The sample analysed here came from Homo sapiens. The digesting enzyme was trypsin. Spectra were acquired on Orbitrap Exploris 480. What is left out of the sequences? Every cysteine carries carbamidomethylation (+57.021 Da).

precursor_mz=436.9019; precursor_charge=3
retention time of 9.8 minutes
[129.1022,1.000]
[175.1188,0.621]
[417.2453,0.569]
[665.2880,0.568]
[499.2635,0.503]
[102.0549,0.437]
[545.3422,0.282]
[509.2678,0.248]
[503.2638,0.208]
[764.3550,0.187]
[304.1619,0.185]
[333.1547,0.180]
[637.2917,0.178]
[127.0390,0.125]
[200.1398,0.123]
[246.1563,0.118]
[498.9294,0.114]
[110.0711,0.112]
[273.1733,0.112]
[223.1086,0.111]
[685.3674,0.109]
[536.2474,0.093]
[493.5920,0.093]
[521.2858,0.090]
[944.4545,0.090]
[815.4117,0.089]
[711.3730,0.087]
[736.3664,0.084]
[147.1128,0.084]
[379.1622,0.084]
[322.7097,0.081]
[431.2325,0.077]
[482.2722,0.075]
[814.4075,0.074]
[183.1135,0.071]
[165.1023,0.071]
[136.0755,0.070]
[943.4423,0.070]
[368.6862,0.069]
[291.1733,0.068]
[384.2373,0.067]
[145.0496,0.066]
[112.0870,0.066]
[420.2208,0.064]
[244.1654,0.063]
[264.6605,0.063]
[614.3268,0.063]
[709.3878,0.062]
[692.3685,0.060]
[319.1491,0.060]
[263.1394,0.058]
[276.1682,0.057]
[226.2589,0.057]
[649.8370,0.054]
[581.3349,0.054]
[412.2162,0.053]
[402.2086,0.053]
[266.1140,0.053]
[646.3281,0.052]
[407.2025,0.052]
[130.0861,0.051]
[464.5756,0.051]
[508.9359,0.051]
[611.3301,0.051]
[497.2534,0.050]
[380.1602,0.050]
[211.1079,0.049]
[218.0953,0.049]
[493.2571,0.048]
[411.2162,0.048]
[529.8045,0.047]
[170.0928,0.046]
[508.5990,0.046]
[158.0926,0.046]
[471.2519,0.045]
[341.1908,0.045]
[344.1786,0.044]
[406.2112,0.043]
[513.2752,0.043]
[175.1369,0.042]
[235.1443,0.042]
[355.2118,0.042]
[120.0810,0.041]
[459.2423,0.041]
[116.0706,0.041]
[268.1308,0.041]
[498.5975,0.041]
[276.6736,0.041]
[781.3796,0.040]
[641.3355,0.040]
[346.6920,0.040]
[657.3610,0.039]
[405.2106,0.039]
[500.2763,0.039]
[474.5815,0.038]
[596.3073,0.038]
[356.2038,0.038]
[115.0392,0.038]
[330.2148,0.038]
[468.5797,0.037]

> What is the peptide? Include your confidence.
SYREQ[Deamidated]VKIER
Conf.: 0.99

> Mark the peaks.
175.1188 is y_1, 304.1619 is y_2, 417.2453 is y_3, 545.3422 is y_4, 273.1733 is y_4(2+), 322.7097 is y_5(2+), 529.8045 is y_8(2+), 611.3301 is y_9(2+), 407.2025 is b_3, 536.2474 is b_4, 665.2880 is b_5, 764.3550 is b_6, 503.2638 is b_8(2+), 158.0926 is y_1-17, 264.6605 is y_4-17(2+), 521.2858 is y_8-17(2+), 223.1086 is a_2, 637.2917 is a_5, 736.3664 is a_6, 431.2325 is prec-17(3+), 102.0549 is Imm-E, 112.0870 is Imm-R-17, 136.0755 is Imm-Y